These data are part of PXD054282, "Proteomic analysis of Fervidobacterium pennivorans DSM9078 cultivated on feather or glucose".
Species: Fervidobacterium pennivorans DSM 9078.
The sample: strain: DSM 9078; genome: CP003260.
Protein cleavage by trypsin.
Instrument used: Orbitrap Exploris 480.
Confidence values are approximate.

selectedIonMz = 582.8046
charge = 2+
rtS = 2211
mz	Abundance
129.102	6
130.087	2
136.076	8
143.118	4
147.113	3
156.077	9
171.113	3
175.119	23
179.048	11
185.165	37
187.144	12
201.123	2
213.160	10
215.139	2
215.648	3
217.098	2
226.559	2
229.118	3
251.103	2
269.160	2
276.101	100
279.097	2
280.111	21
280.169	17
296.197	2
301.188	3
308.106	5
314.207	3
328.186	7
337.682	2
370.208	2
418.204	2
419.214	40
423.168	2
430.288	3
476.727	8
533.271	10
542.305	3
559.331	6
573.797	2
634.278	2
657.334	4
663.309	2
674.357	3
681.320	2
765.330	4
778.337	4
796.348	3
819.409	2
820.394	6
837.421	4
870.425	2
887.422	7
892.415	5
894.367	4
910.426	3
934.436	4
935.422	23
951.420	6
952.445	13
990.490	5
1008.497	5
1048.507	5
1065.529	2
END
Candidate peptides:
#1 VIDYDEVRR: 0.99
PTMs: none
Elemental formula: C50H81N15O17
Mass error: +1.0 ppm
Share of listed intensity explained: 51%
Backbone bonds with an ion: 7 of 8
From protein: Serine hydroxymethyltransferase (glyA, H9UAC1)
Position in protein: 150-158
Measured neutral mass: 1163.595 Da
Residues the ladder does not order: V7-R8
Marked peaks: 136.076 imm. Y, 175.119 y(1)+, 185.165 a(2)+, 201.123 ID-CO internal, 213.160 b(2)+, 229.118 ID internal, 251.103 DY-CO internal, 279.097 DY internal, 280.169 y(4)++, 328.186 b(3)+, 337.682 y(5)++, 419.214 y(6)++, 430.288 y(3)+, 476.727 y(7)++, 533.271 y(8)++, 542.305 y(4)-NH3+, 559.331 y(4)+, 573.797 precursor-H2O++, 657.334 y(5)-NH3+, 674.357 y(5)+, 819.409 y(6)-H2O+, 820.394 y(6)-NH3+, 837.421 y(6)+, 934.436 y(7)-H2O+, 935.422 y(7)-NH3+, 952.445 y(7)+, 990.490 b(8)+, 1048.507 y(8)-NH3+, 1065.529 y(8)+